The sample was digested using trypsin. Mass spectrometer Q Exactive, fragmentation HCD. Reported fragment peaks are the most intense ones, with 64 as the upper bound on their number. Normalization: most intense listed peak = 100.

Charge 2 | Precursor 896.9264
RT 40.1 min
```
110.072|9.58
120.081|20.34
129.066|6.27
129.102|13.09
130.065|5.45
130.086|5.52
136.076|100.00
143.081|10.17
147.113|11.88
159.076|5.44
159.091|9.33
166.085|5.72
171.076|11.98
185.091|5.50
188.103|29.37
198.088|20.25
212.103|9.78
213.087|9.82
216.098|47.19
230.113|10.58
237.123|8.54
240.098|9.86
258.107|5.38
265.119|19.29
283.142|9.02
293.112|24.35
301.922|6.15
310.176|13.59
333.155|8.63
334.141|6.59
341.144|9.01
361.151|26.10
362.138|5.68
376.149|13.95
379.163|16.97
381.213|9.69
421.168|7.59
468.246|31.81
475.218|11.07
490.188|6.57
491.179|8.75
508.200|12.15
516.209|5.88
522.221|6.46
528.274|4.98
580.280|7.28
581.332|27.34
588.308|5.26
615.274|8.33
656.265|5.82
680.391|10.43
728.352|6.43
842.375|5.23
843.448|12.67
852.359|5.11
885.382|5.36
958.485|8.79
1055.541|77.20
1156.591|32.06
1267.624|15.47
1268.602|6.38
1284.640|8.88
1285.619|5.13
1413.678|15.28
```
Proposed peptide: NTYEQTPDYVLSAYK with an M+1 precursor
Probability: 60%
Competing matches: NTYEETPDYVLSAYK - 30%
Precursor neutral mass: 1791.838 Da (M+1 peak)
Assigned peaks, taking the likeliest candidate: Y immonium 136.076 | y9 1055.541 | b2 216.098 | y10 1156.591 | y4 468.246 | a2 188.103 | y5 581.332 | b3-H2O 361.151 | int YE 293.112 | b2-H2O 198.088 | int TY 265.119 | b3 379.163 | y11-NH3 1267.624 | y12 1413.678 | int PDY 376.149 | y2 310.176 | y1-H2O 129.102 | y7 843.448 | b4 508.200 | y1 147.113 | int PDYV 475.218 | int QT 230.113 | y6 680.391 | int EQ-H2O 240.098 | int PD 213.087 | int QT-H2O 212.103 | y3 381.213 | y11 1284.640 | y8 958.485 | b4-NH3 491.179 | int TY-CO 237.123 | b4-H2O 490.188 | int TYEQ 522.221 | b3-NH3 362.138 | y1-NH3 130.086 | int PD-CO 185.091 | int SA 159.076 | int EQ 258.107 | y9²⁺ 528.274